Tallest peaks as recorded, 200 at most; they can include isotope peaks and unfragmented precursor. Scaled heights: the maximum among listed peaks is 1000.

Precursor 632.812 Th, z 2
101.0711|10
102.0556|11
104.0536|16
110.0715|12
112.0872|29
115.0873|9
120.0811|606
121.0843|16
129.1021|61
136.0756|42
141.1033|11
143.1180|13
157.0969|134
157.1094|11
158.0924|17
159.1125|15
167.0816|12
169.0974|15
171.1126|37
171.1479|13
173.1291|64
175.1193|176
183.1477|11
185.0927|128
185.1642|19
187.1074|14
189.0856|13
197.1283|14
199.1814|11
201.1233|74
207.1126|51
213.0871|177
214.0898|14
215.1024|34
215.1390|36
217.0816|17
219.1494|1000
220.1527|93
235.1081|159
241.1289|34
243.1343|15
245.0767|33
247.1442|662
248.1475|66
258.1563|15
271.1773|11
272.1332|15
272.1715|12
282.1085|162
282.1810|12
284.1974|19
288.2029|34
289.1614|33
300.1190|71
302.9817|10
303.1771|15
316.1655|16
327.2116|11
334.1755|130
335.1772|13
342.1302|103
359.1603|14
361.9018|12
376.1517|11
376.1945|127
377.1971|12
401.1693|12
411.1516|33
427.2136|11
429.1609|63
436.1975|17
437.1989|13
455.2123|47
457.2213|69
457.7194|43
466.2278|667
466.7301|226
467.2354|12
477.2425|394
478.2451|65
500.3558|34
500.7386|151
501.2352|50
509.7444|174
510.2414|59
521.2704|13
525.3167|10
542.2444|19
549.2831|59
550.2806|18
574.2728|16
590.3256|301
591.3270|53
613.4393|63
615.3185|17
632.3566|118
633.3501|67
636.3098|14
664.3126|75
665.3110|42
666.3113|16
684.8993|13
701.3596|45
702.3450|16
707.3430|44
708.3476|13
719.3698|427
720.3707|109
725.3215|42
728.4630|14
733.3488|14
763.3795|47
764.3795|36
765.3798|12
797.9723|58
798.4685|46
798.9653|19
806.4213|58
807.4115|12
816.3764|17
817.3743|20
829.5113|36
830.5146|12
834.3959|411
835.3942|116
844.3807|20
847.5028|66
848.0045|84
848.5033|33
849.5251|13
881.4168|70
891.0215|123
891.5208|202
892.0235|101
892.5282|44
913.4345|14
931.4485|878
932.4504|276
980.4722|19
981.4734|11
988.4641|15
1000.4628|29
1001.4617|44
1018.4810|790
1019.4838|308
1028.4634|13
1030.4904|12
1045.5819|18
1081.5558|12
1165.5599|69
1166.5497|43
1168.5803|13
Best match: VFSPDELTSNR
P(correct): 99%
Calculated monoisotopic mass: 1263.6095 Da
Explained intensity: 78%
Bonds covered: 10 of 10
Neutral mass: 1263.609 Da
Peak annotations: imm(E) (102.0556); imm(R-NH3) (112.0872); imm(F) (120.0811); imm(F) M+1 (121.0843); internal SP-CO (157.0969); y1-H2O (157.1094); y1-NH3 (158.0924); internal SP-H2O (167.0816); y1 (175.1193); internal SP (185.0927); internal TS (189.0856); internal LT-H2O (197.1283); internal FS-CO (207.1126); internal PD (213.0871); internal PD M+1 (214.0898); internal LT (215.1390); internal DE-CO (217.0816); a2 (219.1494); a2 M+1 (220.1527); internal FS (235.1081); internal EL (243.1343); internal DE (245.0767); b2 (247.1442); b2 M+1 (248.1475); y2-NH3 (272.1332); internal SPD-H2O (282.1085); y2 (289.1614); internal SPD (300.1190); b3-H2O (316.1655); b3 (334.1755); b3 M+1 (335.1772); internal PDE (342.1302); y3 (376.1945); y3 M+1 (377.1971); internal SPDE (429.1609); internal PDEL (455.2123); y8-H2O++ (457.2213); y8-H2O++ M+1 (457.7194); y8++ (466.2278); y8++ M+1 (466.7301); y8++ M+2 (467.2354); y4 (477.2425); y4 M+1 (478.2451); y9-H2O++ (500.7386); y9++ (509.7444); y9++ M+1 (510.2414); y10-H2O++ (574.2728); y5 (590.3256); y5 M+1 (591.3270); y6-H2O (701.3596); y6-NH3 (702.3450); y6 (719.3698); y6 M+1 (720.3707); y7-NH3 (817.3743); y7 (834.3959); y7 M+1 (835.3942); y8-H2O (913.4345); y8 (931.4485); y8 M+1 (932.4504); y9-H2O (1000.4628); y9-NH3 (1001.4617); y9 (1018.4810); y9 M+1 (1019.4838); y10 (1165.5599)

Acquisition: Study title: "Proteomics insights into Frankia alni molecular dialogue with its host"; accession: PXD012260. The sample derives from Frankia alni ACN14a. Conditions of this sample: strain: ACN14a. Protease for the digest: trypsin. Spectra were acquired on Q Exactive.